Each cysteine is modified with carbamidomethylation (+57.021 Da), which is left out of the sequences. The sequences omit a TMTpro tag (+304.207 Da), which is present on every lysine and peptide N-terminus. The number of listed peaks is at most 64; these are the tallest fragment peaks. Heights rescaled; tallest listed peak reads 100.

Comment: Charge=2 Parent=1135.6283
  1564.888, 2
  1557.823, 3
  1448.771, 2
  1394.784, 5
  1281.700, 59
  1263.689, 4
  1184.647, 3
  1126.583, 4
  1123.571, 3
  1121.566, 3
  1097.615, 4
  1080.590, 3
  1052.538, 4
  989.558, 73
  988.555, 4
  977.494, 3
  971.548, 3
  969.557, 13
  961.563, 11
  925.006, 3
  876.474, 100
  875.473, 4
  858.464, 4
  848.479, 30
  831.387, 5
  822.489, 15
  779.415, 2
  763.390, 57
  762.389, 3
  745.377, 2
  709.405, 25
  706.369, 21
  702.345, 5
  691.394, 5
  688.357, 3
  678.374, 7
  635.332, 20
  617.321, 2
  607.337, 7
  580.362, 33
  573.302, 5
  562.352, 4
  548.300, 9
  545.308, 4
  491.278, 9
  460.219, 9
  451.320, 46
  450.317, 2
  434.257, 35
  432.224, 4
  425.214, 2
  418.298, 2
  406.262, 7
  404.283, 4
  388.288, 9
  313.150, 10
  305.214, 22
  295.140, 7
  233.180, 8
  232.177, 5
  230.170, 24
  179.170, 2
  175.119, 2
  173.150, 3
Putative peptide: EGGSAGLIPSQFLEEK
Est. probability: 99%
Formula: C89[13C]14H166N20[15N]4O32
Monoisotopic mass: 2269.2451 Da
Precursor mass error: -1.3 ppm
Explained intensity: 86%
Backbone bonds with an ion: 15 of 15
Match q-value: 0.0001
Protein match: Protein associated with LIN7 2, MAGUK p55 family member (Pals2, B5DFE0)
Taxon: Rattus norvegicus
Residues the ladder does not order: none
Annotated peaks: 451.320 y1, 580.362 y2, 709.405 y3, 822.489 y4, 969.557 y5, 1097.615 y6, 1184.647 y7, 1281.700 y8, 1394.784 y9, 1564.888 y11, 434.257 b1, 491.278 b2, 548.300 b3, 635.332 b4, 706.369 b5, 763.390 b6, 876.474 b7, 989.558 b8, 1448.771 b12, 562.352 y2-H2O, 691.394 y3-H2O, 1080.590 y6-NH3, 1263.689 y8-H2O, 617.321 b4-H2O, 688.357 b5-H2O, 745.377 b6-H2O, 858.464 b7-H2O, 971.548 b8-H2O, 406.262 a1, 607.337 a4, 678.374 a5, 848.479 a7, 961.563 a8, 295.140 int(PSQ-H2O), 313.150 int(PSQ), 460.219 int(PSQF), 573.302 int(PSQFL), 702.345 int(PSQFLE), 305.214 cleaved tag

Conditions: The biological material was derived from Rattus norvegicus. Sample conditions: material: whole brain. The proteins underwent trypsin digestion. Acquisition details: instrument Orbitrap Fusion, fragmentation HCD.